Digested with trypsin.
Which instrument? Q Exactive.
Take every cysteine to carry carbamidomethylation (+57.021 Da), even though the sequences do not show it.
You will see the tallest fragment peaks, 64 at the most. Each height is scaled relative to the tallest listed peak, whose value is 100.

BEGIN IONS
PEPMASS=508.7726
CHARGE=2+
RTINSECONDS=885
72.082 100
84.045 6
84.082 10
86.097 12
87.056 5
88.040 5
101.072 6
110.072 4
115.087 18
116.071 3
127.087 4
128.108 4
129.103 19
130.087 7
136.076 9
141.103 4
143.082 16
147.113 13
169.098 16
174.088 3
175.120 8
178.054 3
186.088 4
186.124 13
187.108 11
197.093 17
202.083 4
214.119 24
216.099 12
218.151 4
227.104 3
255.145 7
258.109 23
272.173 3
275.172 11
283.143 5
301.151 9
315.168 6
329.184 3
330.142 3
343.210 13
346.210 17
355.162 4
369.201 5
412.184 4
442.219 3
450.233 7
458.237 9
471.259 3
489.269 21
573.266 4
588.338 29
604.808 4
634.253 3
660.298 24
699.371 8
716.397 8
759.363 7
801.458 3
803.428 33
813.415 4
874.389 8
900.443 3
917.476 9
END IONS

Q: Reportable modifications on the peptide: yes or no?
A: Yes; methylation on E6.

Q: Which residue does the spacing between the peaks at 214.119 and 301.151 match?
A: The difference is 87.032, which corresponds to serine (S), residue mass 87.032.

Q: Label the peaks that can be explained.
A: 72.082 Imm-V, 84.045 Imm-Q-NH3, 84.082 Imm-K-NH3, 87.056 Imm-N, 101.072 Imm-Q, 129.103 y1-H2O, 130.087 y1-NH3, 147.113 y1, 174.088 NS-CO internal, 186.124 a2, 197.093 b2-NH3, 202.083 NS internal, 214.119 b2, 216.099 SQ internal, 218.151 y2, 275.172 y3, 283.143 b3-H2O, 301.151 b3, 315.168 SQV internal, 329.184 y4-NH3, 330.142 NSQ internal, 346.210 y4, 412.184 b4-NH3, 450.233 y9-H2O²⁺, 471.259 y5-H2O, 489.269 y5, 588.338 y6, 699.371 y7-NH3, 716.397 y7, 803.428 y8, 900.443 y9-NH3, 917.476 y9

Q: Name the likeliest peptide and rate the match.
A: VNSQVE[Methyl]AGAK (confidence 90%)

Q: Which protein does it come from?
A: Uncharacterized protein (MDCFG202_LOCUS126913, A0A2H3GLY6, Gibberella zeae), residues 266 to 275 (shared; other genes: 2).

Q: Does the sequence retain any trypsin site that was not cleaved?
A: There are none.